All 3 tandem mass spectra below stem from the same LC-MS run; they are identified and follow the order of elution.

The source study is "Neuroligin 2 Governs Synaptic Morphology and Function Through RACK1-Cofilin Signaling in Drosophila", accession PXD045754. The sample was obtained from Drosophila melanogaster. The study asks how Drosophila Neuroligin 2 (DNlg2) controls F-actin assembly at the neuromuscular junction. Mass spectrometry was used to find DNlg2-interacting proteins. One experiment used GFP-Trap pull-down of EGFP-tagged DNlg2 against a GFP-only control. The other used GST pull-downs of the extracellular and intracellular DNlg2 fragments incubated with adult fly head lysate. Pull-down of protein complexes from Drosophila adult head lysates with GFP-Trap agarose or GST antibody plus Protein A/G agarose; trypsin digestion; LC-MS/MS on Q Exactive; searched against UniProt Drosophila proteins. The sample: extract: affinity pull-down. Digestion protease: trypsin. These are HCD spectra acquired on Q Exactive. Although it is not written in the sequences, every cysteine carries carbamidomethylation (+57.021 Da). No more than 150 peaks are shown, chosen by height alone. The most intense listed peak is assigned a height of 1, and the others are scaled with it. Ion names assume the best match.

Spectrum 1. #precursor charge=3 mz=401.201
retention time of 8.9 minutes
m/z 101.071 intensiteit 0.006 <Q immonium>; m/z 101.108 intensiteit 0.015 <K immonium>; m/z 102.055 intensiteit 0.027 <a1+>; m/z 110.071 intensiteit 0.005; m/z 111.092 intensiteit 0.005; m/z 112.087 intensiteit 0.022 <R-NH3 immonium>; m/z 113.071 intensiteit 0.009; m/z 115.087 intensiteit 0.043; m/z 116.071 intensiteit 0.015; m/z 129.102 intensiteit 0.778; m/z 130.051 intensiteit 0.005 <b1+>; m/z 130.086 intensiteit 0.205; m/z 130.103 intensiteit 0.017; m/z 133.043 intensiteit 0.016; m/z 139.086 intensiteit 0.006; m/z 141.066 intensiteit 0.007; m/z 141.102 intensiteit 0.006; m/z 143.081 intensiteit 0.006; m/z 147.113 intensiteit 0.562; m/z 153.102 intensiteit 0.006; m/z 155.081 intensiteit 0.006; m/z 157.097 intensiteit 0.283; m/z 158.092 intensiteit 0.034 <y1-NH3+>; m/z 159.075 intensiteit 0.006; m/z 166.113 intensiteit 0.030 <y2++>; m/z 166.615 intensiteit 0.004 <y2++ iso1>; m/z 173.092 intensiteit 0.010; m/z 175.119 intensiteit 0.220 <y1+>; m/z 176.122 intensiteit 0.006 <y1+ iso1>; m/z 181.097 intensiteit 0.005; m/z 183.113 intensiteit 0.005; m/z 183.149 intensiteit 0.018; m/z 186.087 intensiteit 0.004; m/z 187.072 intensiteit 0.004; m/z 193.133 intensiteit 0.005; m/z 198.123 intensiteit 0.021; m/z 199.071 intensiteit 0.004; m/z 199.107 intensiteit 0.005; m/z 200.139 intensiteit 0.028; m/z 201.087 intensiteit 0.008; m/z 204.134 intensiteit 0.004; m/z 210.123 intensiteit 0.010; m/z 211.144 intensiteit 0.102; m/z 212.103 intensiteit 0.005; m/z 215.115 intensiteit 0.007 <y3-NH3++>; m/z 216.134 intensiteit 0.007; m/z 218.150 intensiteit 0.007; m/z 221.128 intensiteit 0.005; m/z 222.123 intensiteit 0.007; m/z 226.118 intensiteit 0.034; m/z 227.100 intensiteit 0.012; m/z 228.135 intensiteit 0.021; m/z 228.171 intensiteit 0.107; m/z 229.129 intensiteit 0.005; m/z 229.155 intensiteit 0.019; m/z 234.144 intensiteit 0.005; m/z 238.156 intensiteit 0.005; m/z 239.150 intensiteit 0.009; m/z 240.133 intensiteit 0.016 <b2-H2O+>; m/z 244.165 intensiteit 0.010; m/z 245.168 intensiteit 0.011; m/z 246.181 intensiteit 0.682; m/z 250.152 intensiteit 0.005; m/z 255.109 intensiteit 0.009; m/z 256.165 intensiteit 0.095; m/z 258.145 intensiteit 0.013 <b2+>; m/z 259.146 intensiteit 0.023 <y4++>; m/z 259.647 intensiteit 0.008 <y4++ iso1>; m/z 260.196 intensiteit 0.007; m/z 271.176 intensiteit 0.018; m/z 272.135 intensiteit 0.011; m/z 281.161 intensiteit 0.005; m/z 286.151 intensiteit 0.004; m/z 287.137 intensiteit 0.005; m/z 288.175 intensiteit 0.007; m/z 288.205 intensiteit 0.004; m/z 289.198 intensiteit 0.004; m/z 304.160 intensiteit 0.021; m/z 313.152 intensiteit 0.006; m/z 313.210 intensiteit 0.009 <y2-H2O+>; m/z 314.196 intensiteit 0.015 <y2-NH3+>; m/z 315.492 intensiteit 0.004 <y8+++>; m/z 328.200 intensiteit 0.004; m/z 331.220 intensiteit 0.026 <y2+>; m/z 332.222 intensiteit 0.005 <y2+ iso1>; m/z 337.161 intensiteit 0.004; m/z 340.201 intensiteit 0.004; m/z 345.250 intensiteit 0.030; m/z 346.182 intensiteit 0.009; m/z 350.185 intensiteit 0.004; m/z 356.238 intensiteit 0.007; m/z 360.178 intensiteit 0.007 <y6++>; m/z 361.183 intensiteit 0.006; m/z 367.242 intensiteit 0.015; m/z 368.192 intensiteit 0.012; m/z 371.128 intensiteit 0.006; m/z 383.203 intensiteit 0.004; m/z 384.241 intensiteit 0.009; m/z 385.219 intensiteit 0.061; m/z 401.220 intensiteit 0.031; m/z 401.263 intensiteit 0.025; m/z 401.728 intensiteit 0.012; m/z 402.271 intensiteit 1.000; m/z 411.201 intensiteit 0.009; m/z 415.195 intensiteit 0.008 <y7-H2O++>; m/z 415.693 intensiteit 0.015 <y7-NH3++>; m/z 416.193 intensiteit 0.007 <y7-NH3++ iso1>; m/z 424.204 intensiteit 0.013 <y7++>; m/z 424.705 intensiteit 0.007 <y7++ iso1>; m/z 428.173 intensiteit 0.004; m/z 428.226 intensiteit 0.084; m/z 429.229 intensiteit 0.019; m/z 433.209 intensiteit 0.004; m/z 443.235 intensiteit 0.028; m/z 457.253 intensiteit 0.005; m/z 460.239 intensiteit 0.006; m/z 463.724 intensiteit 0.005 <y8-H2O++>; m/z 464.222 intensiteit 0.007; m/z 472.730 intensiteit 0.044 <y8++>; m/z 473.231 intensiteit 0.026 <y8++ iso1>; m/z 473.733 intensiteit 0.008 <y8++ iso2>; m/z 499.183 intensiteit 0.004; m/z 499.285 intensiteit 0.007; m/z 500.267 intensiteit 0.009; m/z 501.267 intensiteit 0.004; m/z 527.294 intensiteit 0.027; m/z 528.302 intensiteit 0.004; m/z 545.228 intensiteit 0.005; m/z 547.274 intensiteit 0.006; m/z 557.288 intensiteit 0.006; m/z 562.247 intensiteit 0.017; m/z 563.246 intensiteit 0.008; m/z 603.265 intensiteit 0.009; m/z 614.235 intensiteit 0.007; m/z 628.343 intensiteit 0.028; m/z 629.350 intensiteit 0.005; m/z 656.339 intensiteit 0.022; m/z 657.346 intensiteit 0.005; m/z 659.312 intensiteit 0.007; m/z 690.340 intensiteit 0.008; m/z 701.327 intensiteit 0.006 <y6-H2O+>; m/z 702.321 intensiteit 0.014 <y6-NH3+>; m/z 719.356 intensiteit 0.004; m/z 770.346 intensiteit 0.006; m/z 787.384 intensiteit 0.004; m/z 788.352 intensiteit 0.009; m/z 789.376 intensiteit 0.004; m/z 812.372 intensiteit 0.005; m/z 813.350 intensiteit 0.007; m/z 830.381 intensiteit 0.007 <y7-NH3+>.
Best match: [+42.0106]-SKPQSDADRR (prob. 90%)

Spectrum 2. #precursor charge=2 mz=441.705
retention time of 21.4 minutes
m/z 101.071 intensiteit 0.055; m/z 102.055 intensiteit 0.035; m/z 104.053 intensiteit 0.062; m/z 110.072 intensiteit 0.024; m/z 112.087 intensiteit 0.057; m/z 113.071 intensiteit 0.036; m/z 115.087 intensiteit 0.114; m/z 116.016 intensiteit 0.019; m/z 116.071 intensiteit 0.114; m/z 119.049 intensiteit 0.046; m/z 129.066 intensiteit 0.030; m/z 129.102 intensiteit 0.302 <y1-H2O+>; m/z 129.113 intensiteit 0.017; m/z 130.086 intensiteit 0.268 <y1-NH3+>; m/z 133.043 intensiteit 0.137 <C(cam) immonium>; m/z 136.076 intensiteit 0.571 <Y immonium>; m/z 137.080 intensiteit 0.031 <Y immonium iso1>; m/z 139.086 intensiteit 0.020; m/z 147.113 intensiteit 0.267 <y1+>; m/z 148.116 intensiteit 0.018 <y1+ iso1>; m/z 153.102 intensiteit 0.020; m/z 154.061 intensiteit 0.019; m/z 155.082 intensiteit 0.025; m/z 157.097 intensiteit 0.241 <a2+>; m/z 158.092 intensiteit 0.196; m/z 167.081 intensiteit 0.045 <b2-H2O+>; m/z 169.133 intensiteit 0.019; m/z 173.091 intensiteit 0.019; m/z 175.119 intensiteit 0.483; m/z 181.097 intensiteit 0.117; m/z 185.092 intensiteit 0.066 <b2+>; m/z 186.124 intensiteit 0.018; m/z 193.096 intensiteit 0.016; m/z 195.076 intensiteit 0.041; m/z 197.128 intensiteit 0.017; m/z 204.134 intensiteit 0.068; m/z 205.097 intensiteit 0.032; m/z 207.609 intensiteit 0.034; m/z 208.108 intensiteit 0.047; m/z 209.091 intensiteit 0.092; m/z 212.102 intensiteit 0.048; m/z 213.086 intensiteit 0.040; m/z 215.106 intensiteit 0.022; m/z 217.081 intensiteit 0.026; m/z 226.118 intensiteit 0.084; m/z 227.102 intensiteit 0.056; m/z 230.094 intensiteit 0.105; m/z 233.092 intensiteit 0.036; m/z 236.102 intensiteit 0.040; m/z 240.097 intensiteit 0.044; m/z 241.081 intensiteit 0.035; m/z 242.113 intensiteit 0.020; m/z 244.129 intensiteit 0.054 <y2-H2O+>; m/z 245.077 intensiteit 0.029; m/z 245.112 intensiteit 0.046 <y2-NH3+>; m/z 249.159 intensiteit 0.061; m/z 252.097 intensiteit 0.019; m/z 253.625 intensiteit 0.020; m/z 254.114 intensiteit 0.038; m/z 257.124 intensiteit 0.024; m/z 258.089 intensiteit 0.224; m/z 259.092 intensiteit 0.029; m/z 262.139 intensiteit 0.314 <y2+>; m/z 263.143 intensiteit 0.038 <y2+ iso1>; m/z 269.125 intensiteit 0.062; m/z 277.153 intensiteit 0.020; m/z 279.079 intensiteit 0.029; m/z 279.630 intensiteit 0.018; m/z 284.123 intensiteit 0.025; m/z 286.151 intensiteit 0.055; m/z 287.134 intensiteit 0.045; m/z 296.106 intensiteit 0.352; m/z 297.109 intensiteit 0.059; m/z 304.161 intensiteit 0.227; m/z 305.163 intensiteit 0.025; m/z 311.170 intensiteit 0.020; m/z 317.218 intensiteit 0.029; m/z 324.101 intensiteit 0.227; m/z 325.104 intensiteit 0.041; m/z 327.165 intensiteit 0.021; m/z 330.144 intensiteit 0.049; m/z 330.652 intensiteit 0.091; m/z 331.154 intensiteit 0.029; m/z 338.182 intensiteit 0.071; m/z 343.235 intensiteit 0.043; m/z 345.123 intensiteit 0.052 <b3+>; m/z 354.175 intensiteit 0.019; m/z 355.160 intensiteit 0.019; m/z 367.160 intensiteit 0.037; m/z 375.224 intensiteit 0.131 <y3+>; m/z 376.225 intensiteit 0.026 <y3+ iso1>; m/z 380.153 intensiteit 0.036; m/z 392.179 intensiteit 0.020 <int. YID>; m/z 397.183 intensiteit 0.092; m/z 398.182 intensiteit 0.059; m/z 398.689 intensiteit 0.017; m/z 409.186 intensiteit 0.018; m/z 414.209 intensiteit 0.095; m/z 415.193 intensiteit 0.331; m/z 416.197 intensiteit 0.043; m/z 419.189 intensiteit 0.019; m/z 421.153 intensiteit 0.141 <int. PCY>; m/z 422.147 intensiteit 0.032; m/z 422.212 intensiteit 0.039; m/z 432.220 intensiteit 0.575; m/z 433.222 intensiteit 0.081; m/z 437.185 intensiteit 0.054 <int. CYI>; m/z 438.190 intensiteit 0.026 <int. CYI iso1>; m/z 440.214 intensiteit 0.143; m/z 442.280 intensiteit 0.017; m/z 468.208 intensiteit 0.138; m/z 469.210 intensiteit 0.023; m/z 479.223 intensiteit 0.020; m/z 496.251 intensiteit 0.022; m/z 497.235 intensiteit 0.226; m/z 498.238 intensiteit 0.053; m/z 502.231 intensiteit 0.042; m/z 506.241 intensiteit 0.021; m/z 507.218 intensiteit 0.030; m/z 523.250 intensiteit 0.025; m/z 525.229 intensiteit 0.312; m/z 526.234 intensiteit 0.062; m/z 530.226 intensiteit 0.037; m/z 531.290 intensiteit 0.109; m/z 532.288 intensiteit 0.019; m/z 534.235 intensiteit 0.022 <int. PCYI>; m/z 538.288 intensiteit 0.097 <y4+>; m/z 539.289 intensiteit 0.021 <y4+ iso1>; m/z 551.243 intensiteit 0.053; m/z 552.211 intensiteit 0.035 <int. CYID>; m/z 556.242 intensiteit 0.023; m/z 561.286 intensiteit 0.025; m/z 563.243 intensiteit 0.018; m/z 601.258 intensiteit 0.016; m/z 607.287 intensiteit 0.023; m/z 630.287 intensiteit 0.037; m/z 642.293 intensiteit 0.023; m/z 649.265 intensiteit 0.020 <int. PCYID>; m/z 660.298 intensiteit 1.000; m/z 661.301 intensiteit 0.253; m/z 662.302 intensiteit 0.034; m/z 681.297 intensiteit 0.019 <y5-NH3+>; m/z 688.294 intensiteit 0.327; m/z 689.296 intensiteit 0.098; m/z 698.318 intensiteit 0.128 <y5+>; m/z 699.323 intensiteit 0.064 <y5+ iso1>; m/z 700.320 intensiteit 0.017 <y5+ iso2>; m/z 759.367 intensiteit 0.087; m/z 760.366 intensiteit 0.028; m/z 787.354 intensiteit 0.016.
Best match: SPCYIDK (prob. 98%)

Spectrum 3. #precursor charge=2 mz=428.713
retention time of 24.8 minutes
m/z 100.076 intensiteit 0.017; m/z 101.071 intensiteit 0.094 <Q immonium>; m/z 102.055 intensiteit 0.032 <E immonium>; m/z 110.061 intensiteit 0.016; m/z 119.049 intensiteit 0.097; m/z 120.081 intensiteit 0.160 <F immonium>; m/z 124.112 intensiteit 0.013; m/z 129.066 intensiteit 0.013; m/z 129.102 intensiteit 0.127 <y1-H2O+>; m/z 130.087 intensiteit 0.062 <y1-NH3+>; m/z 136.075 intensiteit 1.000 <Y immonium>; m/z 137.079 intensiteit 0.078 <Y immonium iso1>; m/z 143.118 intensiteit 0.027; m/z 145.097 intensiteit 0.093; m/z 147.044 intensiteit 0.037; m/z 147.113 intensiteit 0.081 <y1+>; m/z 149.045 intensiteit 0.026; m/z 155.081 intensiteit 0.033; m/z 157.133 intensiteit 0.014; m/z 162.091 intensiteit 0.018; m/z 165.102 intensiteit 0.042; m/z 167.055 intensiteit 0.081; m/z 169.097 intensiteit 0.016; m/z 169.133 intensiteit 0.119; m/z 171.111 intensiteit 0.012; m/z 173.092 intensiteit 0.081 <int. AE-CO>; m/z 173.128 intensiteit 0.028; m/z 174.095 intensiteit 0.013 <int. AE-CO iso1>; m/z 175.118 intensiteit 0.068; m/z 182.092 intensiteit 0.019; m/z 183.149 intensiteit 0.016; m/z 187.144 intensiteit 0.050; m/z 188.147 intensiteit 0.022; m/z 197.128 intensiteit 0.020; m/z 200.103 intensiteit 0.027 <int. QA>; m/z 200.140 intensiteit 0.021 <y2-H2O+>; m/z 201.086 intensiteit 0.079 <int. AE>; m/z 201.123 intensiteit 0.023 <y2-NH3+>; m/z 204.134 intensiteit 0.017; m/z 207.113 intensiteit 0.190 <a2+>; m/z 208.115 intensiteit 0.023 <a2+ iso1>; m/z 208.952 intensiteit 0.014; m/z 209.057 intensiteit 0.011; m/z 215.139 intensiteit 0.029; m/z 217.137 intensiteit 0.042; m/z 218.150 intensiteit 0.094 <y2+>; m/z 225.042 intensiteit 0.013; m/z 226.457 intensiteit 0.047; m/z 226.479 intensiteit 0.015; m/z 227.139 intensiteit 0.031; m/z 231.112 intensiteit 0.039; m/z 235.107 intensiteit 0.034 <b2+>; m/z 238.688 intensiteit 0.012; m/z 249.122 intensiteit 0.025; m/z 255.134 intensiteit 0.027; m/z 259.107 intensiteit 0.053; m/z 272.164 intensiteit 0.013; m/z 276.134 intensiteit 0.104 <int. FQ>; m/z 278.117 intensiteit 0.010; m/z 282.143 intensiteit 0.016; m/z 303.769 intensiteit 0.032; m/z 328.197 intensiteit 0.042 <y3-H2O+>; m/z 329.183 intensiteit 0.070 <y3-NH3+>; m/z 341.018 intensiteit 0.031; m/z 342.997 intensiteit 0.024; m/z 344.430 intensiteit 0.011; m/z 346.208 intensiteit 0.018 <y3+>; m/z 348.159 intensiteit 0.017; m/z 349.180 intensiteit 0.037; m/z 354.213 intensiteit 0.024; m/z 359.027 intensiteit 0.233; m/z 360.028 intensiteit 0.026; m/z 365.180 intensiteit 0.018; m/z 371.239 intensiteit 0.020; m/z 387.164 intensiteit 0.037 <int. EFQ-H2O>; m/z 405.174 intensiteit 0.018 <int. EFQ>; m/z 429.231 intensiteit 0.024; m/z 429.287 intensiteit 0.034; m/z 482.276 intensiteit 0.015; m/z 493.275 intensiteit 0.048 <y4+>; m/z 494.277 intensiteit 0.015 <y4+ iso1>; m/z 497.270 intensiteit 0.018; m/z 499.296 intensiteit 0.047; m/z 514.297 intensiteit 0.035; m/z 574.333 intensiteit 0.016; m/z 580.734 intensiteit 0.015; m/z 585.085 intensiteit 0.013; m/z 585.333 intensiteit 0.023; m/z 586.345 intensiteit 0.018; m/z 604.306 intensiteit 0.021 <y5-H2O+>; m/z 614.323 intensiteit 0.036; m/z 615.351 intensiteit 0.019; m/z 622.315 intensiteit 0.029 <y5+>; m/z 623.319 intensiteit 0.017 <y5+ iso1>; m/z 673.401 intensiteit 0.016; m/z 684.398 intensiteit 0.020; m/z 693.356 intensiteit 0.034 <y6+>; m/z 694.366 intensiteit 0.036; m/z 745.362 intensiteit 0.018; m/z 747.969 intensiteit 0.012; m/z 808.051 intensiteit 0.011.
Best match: YAEFQAK (prob. 99%)